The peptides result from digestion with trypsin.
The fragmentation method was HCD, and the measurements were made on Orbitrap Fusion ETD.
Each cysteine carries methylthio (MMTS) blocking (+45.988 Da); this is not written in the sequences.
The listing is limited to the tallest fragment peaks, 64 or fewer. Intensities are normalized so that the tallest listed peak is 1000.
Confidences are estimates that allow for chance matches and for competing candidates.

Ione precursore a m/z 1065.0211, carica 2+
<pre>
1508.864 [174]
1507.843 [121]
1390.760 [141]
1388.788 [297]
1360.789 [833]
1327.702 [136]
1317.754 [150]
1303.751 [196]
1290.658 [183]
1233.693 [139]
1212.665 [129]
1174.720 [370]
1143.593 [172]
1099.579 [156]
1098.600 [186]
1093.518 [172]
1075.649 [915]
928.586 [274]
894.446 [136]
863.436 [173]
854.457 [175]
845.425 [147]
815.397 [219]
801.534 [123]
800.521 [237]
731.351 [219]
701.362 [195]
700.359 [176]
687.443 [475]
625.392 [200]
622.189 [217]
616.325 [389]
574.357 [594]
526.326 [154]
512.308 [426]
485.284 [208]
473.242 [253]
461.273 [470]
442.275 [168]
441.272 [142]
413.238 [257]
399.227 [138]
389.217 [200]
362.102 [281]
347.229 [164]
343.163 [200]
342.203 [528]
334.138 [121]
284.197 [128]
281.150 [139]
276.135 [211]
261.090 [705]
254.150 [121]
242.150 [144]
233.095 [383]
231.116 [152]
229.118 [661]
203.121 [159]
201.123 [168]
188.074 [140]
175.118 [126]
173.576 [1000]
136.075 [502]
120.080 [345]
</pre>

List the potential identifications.
MEMDDFGEVFQIILNTVK
Certainty: 99%
Close rivals: n/a

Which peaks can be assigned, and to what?
120.080 (Imm-F), 233.095 (a2), 261.090 (b2), 334.138 (internal FGE), 347.229 (y3), 362.102 (internal MDD), 389.217 (internal FQI), 461.273 (y4), 574.357 (y5), 622.189 (b5), 687.443 (y6), 800.521 (y7), 928.586 (y8), 1075.649 (y9), 1174.720 (y10), 1303.751 (y11), 1360.789 (y12), 1507.843 (y13)

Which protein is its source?
Protein diaphanous homolog 1 (Diaph1, O08808), residues 376 to 393.

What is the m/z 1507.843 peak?
m/z 1507.843 is due to y13, that is, the last 13 residues (FGEVFQIILNTVK), charge 1+.

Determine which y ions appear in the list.
y3, y4, y5, y6, y7, y8, y9, y10, y11, y12 and y13.

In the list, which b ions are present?
b2 and b5.